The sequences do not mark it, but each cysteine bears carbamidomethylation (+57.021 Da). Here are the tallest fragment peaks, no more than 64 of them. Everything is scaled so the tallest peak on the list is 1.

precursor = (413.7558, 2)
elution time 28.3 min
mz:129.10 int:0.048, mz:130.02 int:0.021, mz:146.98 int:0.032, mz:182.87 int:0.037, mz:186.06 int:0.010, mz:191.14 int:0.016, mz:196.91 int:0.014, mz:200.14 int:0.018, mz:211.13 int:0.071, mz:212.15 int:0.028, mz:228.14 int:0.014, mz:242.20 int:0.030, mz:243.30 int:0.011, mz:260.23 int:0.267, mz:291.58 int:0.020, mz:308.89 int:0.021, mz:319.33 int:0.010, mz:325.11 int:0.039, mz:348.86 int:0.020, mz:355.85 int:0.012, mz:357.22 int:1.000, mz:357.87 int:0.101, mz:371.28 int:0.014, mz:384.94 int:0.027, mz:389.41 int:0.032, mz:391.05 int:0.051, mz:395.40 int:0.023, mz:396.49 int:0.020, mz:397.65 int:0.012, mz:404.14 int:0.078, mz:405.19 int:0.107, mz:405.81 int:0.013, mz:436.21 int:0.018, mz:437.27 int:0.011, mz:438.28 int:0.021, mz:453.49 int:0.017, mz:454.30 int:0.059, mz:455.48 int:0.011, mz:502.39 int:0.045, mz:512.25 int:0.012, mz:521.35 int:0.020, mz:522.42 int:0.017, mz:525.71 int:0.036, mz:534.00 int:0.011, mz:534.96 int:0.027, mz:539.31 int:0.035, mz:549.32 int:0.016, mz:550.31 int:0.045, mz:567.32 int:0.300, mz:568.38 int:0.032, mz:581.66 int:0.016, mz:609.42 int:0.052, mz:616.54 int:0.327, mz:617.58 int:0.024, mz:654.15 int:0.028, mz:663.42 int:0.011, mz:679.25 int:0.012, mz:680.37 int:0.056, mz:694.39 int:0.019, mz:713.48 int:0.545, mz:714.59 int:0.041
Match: LPNIEIK (prob. 0.99)
Mods: none
Theoretical neutral mass: 825.4960 Da
Error: +1.3 ppm
Cleavages seen: 6 of 6
Protein: Type III pantothenate kinase (coaX, A0A5D0WJH4)
Residues: 168-174
Organism: Acetobacterium wieringae
Precursor neutral mass: 825.497 Da
Residues the ladder does not order: none
Peaks accounted for:
260.23	y2+
502.39	y4+
616.54	y5+
713.48	y6+
357.22	y6++
211.13	b2+
325.11	b3+
438.28	b4+
567.32	b5+
680.37	b6+
129.10	y1-H2O+
242.20	y2-H2O+
550.31	b5-NH3+
539.31	a5+
568.38	b5+ 13C
617.58	y5+ 13C
714.59	y6+ 13C

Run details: Organisms in this study: Acetobacterium wieringae and Anaerotignum neopropionicum DSM 3847. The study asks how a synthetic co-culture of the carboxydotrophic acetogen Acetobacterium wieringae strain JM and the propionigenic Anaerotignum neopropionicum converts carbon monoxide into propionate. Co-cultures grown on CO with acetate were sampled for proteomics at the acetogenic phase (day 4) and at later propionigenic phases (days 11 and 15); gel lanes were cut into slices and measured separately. Digestion of the proteins employed trypsin. Acquisition details: instrument LTQ Orbitrap, fragmentation CID. Low-resolution MS/MS; allow 0.5 m/z on fragment masses.